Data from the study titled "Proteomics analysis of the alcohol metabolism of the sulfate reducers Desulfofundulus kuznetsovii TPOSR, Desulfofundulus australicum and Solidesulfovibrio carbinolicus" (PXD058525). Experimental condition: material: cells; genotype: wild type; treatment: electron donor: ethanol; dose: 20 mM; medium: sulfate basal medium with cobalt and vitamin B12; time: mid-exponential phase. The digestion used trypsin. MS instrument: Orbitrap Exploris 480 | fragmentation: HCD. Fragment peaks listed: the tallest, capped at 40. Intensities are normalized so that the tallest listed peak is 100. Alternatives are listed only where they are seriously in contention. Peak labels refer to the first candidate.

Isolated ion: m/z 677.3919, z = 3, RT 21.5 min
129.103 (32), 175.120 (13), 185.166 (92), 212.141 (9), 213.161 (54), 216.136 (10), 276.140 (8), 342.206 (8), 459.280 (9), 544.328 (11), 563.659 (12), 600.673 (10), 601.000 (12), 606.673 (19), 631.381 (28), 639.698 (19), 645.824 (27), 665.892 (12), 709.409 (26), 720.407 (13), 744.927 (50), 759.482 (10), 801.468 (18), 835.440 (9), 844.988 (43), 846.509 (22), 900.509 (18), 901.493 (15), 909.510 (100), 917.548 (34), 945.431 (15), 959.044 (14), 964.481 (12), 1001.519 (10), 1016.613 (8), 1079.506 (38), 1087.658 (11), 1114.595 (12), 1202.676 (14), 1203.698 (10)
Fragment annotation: y1 175.120, y5 631.381, y6 759.482, y7 846.509, y8 917.548, y8(2+) 459.280, y9 1016.613, y10 1087.658, y10(2+) 544.328, y11 1202.676, y12(2+) 665.892, y13(2+) 709.409, y14(2+) 744.927, y15(2+) 801.468, y16(2+) 844.988, y16(3+) 563.659, y17(2+) 909.510, y17(3+) 606.673, y18(2+) 959.044, y18(3+) 639.698, b2 213.161, b3 342.206, a2 185.166, internal SK 216.136
Putative peptide: LVESLASKDAVASKEILTR (very strong)
Chemical formula: C88H156N24O30
Theoretical neutral mass: 2029.1419 Da
Precursor mass error: +5.9 ppm
Share of listed intensity explained: 72%
Bond coverage: 15 of 18
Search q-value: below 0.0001
Protein: Chemotaxis protein (C3Y92_15715, A0A4P6HT41)
Location: 75-93
Precursor neutral mass: 2029.154 Da
Order not fixed by the main ion series: E15-T18